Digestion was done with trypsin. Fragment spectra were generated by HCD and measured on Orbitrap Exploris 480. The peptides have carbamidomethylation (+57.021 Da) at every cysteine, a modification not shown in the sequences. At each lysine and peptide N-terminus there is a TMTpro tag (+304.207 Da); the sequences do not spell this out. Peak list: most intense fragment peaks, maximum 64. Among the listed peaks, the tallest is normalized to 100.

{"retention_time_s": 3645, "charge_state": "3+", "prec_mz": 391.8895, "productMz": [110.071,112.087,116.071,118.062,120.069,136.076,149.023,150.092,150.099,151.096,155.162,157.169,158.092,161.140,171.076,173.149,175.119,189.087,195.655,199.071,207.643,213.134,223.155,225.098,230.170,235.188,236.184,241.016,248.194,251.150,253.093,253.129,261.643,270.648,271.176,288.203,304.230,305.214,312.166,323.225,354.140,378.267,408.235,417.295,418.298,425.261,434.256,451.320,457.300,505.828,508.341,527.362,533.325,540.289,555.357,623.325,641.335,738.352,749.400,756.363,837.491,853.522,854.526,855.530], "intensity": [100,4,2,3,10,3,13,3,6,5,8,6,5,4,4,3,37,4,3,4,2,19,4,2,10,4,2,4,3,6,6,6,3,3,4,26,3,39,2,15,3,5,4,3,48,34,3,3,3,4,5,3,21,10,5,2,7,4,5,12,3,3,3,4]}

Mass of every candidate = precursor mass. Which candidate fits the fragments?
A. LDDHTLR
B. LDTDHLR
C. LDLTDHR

LDTDHLR, choice B. For the b and y ions, the match counts are 6 for A, 11 for B and 5 for C.

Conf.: very strong
Explained peaks: y1 175.119, y2 288.203, y3 425.261, y3(2+) 213.134, y4 540.289, y4(2+) 270.648, y5 641.335, y6 756.363, b1 418.298, b2 533.325, b4 749.400, y1-NH3 158.092, y2-NH3 271.176, y3-NH3 408.235, y4-H2O(2+) 261.643, y5-H2O 623.325, y5-H2O(2+) 312.166, y6-H2O 738.352, int(HL-CO) 223.155, int(DH-CO) 225.098, int(HL) 251.150, int(DH) 253.093, int(TDH) 354.140, H immonium 110.071, R-NH3 immonium 112.087, intact tag 305.214